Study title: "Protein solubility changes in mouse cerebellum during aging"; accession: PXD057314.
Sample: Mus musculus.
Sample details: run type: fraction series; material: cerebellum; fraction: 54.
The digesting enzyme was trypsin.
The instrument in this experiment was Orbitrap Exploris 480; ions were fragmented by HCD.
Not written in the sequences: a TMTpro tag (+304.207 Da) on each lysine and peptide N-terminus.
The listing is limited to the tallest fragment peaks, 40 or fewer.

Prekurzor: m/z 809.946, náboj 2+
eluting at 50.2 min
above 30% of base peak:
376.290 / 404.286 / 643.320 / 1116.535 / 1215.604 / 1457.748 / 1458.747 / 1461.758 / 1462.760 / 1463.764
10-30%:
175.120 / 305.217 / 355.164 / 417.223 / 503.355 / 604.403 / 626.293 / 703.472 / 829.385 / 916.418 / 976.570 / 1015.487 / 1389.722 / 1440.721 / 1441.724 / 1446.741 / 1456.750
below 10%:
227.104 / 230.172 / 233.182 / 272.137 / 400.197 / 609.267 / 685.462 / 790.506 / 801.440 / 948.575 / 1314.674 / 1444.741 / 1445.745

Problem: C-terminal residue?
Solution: Residue: arginine (R).

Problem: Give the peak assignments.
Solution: y5 (643.320); b1 (404.286); y11 (1215.604); y10 (1116.535); a1 (376.290); b7 (976.570); whole tag (305.217); b2 (503.355); y5-17 (626.293); y3 (417.223); b3 (604.403); y1 (175.120); y8 (916.418); int PEQ (355.164); y9 (1015.487); b4 (703.472); y7 (829.385); y3-17 (400.197); b5 (790.506); b4-18 (685.462); y2-17 (272.137); int EP (227.104); a7 (948.575)

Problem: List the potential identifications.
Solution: VVTVSGEPEQNR
Estimated probability: 0.99

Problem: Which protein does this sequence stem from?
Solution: RNA-binding protein Nova-1 (Nova1, Q9JKN6), residues 220 to 231.